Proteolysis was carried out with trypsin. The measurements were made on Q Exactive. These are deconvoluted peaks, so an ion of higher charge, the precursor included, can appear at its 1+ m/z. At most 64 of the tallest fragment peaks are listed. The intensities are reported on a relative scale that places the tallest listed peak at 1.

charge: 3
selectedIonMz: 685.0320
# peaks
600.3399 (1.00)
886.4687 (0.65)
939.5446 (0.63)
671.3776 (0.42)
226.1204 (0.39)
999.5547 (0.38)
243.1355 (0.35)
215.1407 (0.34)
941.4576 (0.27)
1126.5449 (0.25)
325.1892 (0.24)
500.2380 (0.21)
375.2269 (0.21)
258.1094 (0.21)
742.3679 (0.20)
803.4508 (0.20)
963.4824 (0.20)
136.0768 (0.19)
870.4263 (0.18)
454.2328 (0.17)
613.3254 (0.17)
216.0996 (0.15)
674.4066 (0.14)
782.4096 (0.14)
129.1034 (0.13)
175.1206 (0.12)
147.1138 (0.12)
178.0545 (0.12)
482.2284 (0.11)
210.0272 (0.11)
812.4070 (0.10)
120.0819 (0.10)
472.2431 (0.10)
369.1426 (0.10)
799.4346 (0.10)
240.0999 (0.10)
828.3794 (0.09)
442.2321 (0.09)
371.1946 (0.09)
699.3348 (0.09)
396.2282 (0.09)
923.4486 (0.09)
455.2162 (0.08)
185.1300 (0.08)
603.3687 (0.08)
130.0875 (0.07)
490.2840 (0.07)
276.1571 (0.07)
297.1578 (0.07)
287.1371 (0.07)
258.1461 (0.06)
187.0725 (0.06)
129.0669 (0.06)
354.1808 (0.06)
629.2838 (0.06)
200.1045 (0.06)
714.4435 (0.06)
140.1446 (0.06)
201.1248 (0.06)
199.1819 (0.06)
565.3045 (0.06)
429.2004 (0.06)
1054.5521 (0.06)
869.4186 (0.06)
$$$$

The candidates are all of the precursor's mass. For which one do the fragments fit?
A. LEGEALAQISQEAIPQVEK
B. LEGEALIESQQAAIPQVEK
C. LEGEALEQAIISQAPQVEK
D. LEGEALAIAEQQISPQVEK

Choice C (LEGEALEQAIISQAPQVEK).

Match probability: 99%
Peak labels: y1 +K = 147.1138, y2 +E = 276.1571, y3 +V = 375.2269, y5 +PQ = 600.3399, y6 +A = 671.3776, y7 +Q = 799.4346, y8 +S = 886.4687, y9 +I = 999.5547, b2 +LE = 243.1355, b4 +GE = 429.2004, b5 +A = 500.2380, b6 +L = 613.3254, b7 +E = 742.3679, b8 +Q = 870.4263, b9 +A = 941.4576, b10 +I = 1054.5521, y1-H2O = 129.1034, y1-NH3 = 130.0875, y2-H2O = 258.1461, y7-NH3 = 782.4096, b5-H2O = 482.2284, b9-H2O = 923.4486, a2 = 215.1407, a5 = 472.2431, AL internal = 185.1300, EG internal = 187.0725, QA internal = 200.1045, IS internal = 201.1248, SQ internal = 216.0996, PQ internal = 226.1204, EQ-H2O internal = 240.0999, EQ internal = 258.1094, SQA internal = 287.1371, QAP internal = 297.1578, PQV internal = 325.1892, LEQ internal = 371.1946, APQV internal = 396.2282, ALEQ internal = 442.2321, PQVE internal = 454.2328